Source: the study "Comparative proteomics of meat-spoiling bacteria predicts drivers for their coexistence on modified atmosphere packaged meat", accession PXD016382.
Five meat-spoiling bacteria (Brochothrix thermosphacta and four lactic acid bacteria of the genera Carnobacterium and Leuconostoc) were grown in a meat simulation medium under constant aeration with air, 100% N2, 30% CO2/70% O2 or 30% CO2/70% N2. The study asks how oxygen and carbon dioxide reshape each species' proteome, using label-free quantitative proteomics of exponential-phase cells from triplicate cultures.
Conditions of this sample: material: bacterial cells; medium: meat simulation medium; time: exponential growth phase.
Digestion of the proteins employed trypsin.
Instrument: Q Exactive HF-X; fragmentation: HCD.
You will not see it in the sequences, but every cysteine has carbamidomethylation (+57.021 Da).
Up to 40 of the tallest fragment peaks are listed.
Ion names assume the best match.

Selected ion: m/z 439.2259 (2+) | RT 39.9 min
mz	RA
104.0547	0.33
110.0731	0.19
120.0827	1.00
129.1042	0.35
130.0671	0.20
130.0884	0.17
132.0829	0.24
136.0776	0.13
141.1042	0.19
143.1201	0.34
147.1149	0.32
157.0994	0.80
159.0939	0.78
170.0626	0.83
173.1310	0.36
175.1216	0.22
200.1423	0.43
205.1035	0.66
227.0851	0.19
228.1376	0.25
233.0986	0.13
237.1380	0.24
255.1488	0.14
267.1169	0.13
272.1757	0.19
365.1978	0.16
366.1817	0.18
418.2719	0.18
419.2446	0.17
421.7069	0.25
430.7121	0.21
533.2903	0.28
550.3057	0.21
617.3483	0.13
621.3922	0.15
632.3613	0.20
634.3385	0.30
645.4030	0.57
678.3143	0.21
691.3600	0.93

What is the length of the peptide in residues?
The peptide is 7 residues long.

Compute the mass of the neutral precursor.
Neutral mass: 876.437 Da; formula: (m/z − 1.00728) × 2.

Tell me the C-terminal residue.
Arginine, R.

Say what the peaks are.
120.0827 immonium F, 159.0939 immonium W, 175.1216 y1, 255.1488 y2-NH3, 272.1757 y2, 419.2446 y3, 430.7121 parent-NH3++, 533.2903 y4, 634.3385 y5, 691.3600 y6

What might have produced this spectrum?
WGTNFPR, almost certain, 99%

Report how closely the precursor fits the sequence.
The error is +14.8 ppm relative to the theoretical m/z of 439.2194.